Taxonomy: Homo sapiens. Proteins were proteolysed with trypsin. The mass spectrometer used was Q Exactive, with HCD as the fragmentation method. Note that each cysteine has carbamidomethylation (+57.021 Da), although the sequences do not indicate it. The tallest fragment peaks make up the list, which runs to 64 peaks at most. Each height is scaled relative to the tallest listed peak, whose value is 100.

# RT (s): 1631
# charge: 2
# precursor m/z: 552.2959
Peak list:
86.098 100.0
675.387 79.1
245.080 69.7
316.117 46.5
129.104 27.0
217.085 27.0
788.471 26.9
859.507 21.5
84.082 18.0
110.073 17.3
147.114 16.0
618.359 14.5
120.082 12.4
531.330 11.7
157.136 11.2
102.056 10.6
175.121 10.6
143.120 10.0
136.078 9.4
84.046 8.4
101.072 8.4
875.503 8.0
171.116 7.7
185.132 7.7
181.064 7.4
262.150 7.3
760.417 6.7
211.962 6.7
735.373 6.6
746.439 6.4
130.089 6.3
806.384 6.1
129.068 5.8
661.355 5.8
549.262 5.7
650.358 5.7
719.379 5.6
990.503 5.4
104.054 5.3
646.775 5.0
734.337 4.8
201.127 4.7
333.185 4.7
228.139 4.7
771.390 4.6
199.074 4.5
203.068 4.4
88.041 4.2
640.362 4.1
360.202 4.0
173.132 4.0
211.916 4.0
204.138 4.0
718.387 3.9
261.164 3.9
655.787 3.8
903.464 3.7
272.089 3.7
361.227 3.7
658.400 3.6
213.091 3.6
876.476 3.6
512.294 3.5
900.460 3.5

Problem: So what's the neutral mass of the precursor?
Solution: 1102.577 Da, which is the difference m/z − 1.00728 multiplied by 2.

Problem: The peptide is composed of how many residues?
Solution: 11 residues.

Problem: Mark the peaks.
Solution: 86.10 imm. L/I; 675.39 y7; 245.08 b2; 316.12 b3; 217.09 a2; 788.47 y8; 859.51 y9; 618.36 y6; 531.33 y5; 157.14 internal AL-CO; 102.06 imm. E; 175.12 y1; 143.12 internal LG-CO; 84.05 imm. E-H2O; 171.12 internal LG; 185.13 internal AL; 88.04 a1; 361.23 y3

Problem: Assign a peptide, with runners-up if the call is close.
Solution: DEALGSGLVSR
How sure: 99%

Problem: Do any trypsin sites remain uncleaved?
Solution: None.

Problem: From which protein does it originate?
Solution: Delta(3,5)-Delta(2,4)-dienoyl-CoA isomerase, mitochondrial (ECH1, Q13011), residues 235 to 245.

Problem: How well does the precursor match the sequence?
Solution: Compared with the calculated m/z (552.2882), the error amounts to +13.9 ppm.